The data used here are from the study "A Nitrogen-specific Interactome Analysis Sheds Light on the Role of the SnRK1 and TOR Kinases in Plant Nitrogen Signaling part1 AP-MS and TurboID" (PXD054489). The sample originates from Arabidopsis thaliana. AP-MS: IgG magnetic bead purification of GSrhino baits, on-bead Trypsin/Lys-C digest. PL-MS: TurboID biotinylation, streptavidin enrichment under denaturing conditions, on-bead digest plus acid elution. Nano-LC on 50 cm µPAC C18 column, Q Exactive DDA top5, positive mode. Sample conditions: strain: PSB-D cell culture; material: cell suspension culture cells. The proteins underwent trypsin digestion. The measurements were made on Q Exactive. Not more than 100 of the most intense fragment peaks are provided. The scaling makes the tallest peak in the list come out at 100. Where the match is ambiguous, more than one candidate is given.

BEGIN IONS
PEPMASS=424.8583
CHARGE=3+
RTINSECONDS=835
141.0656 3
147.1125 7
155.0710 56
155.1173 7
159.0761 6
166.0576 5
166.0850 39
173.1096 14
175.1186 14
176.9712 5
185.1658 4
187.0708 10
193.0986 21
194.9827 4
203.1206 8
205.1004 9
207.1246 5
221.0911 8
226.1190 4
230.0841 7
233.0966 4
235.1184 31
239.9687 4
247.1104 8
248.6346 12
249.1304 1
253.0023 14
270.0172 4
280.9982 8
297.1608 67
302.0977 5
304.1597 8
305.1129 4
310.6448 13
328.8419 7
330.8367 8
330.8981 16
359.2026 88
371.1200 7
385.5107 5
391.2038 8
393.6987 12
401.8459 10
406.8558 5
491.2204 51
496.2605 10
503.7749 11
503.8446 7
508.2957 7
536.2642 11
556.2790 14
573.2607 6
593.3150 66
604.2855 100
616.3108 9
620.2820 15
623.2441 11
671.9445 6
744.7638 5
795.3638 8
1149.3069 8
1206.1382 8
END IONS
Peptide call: AGYGESDPHPSR
Confidence in the match: almost certain
Alternative assignments: none in contention
Modifications: none; Formula: C53H77N17O20; Precursor error: -0.0 ppm; Explained intensity: 34%; Bond coverage: 6 of 11; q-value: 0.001; Order not shown by the fragments: A1-Y3, G4-E5, S6-D7, P10-S11
Identified fragments:
mz,ion
175.1186,y1
359.2026,y3
496.2605,y4
248.6346,y4++
593.3150,y5
297.1608,y5++
795.3638,y7
491.2204,y9++